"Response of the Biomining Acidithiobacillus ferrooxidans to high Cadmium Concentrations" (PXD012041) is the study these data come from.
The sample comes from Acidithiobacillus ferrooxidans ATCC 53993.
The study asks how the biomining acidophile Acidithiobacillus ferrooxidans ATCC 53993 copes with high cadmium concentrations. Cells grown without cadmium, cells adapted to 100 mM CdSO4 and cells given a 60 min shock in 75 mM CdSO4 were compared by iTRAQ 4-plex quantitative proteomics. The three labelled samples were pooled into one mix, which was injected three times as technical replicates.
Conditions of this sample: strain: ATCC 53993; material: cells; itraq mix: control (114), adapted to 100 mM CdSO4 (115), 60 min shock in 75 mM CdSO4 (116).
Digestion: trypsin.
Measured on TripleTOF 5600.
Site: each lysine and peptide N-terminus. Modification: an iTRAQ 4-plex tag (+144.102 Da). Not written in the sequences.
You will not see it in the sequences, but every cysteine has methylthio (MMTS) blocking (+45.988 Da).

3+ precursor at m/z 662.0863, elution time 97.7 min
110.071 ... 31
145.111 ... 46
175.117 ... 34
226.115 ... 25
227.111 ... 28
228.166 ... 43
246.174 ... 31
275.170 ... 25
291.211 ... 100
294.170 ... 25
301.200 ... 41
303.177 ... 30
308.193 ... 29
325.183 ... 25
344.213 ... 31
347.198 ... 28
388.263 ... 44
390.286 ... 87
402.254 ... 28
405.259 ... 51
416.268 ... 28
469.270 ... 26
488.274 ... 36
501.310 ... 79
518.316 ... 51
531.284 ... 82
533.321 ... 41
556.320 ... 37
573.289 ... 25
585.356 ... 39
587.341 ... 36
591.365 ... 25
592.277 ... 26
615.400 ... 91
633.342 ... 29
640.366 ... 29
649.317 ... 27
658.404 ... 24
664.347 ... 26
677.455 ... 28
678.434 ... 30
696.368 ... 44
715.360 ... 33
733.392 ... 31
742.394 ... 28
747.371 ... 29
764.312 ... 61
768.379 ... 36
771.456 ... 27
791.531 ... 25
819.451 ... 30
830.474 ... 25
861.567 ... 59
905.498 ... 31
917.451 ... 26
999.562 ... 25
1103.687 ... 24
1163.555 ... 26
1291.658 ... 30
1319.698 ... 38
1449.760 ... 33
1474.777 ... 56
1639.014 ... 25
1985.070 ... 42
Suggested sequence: TTPPVQLEIALKGGK
Certainty: probable
Modified residues: only the fixed ones
Bond coverage: 7 of 14
Observed mass: 1983.237 Da
Peaks accounted for:
110.071 ... 31 (unknown)
145.111 ... 46 (unknown)
175.117 ... 34 (unknown)
226.115 ... 25 (unknown)
227.111 ... 28 (unknown)
228.166 ... 43 (unknown)
246.174 ... 31 (unknown)
275.170 ... 25 (unknown)
291.211 ... 100 (y1)
294.170 ... 25 (unknown)
301.200 ... 41 (unknown)
303.177 ... 30 (unknown)
308.193 ... 29 (unknown)
325.183 ... 25 (unknown)
344.213 ... 31 (unknown)
347.198 ... 28 (b2)
388.263 ... 44 (unknown)
390.286 ... 87 (unknown)
402.254 ... 28 (unknown)
405.259 ... 51 (y3)
416.268 ... 28 (a3)
469.270 ... 26 (unknown)
488.274 ... 36 (unknown)
501.310 ... 79 (unknown)
518.316 ... 51 (unknown)
531.284 ... 82 (unknown)
533.321 ... 41 (unknown)
556.320 ... 37 (unknown)
573.289 ... 25 (unknown)
585.356 ... 39 (unknown)
587.341 ... 36 (unknown)
591.365 ... 25 (unknown)
592.277 ... 26 (unknown)
615.400 ... 91 (unknown)
633.342 ... 29 (unknown)
640.366 ... 29 (b5)
649.317 ... 27 (unknown)
658.404 ... 24 (unknown)
664.347 ... 26 (unknown)
677.455 ... 28 (y4)
678.434 ... 30 (unknown)
696.368 ... 44 (unknown)
715.360 ... 33 (unknown)
733.392 ... 31 (unknown)
742.394 ... 28 (unknown)
747.371 ... 29 (unknown)
764.312 ... 61 (unknown)
768.379 ... 36 (unknown)
771.456 ... 27 (unknown)
791.531 ... 25 (unknown)
819.451 ... 30 (unknown)
830.474 ... 25 (unknown)
861.567 ... 59 (y6)
905.498 ... 31 (unknown)
917.451 ... 26 (unknown)
999.562 ... 25 (unknown)
1103.687 ... 24 (y8)
1163.555 ... 26 (unknown)
1291.658 ... 30 (unknown)
1319.698 ... 38 (unknown)
1449.760 ... 33 (unknown)
1474.777 ... 56 (unknown)
1639.014 ... 25 (unknown)
1985.070 ... 42 (unknown)